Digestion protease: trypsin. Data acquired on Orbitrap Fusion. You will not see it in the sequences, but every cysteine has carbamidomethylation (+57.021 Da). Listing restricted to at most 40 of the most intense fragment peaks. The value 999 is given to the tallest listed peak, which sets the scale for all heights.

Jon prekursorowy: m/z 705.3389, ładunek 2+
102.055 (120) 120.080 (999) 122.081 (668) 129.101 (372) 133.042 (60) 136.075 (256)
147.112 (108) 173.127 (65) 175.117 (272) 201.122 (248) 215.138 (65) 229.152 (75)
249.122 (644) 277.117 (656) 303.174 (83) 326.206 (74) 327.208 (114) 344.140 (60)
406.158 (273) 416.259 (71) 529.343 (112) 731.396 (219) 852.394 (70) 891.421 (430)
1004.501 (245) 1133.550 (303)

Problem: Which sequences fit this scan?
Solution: FEELCSDLIQR, probability 99%

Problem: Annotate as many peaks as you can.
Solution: 102.055 [immonium E] | 120.080 [immonium F] | 133.042 [immonium C(cam)] | 175.117 [y1] | 249.122 [a2] | 277.117 [b2] | 303.174 [y2] | 406.158 [b3] | 416.259 [y3] | 529.343 [y4] | 731.396 [y6] | 891.421 [y7] | 1004.501 [y8] | 1133.550 [y9]